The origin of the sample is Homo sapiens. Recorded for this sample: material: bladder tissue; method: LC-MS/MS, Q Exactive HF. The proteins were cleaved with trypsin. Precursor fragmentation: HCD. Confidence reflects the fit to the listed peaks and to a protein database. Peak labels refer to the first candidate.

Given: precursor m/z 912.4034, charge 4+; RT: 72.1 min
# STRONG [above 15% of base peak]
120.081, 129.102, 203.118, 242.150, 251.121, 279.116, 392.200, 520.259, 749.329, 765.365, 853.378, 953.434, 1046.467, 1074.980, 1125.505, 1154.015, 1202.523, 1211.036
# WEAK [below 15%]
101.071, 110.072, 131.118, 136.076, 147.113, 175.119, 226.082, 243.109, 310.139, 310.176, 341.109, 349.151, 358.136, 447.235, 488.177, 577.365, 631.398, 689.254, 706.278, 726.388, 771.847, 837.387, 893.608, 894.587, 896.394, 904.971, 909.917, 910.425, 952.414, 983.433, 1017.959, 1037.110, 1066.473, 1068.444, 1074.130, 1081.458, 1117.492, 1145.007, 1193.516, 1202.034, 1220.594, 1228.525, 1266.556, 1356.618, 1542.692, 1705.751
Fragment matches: {"y(1)": 147.113, "y(2)": 310.176, "y(3)": 447.235, "y(6)": 837.387, "y(7)": 952.414, "y(8)": 1081.458, "y(9)": 1228.525, "y(10)": 1356.618, "y(12)": 1542.692, "y(12)++": 771.847, "y(13)": 1705.751, "y(13)++": 853.378, "y(14)++": 909.917, "y(15)++": 953.434, "y(16)++": 1017.959, "y(17)++": 1046.467, "y(18)++": 1074.980, "y(19)++": 1125.505, "y(20)++": 1154.015, "y(21)++": 1211.036, "b(2)": 279.116, "b(3)": 392.200, "b(4)": 520.259, "b(7)": 749.329, "b(8)": 896.394, "b(9)": 983.433, "y(1)-H2O": 129.102, "y(18)-NH3++": 1066.473, "y(20)-H2O++": 1145.007, "y(21)-H2O++": 1202.034, "y(21)-NH3++": 1202.523, "y(22)-NH3++": 1266.556, "a(2)": 251.121, "int IQ": 242.150, "int NQ": 243.109, "int FSN": 349.151, "int QGGD": 358.136, "imm Q": 101.071, "imm H": 110.072, "imm F": 120.081, "imm Y": 136.076, "y(14)++ isotope": 910.425}
Putative peptide: FMIQGGDFSNQNGTGGESIYGEKFEDENFHYK as its M+1 isotope
Confidence: probable
Other possibilities: n/a
Mods: none | Molecular formula: C161H225N41O55S | Matched intensity: 75% | Bond coverage: 24 of 31 | Protein: Peptidyl-prolyl cis-trans isomerase D (PPID, Q08752) | Position in protein: 80-111 | Organism: Homo sapiens | Measured neutral mass: 3645.584 Da (M+1 peak)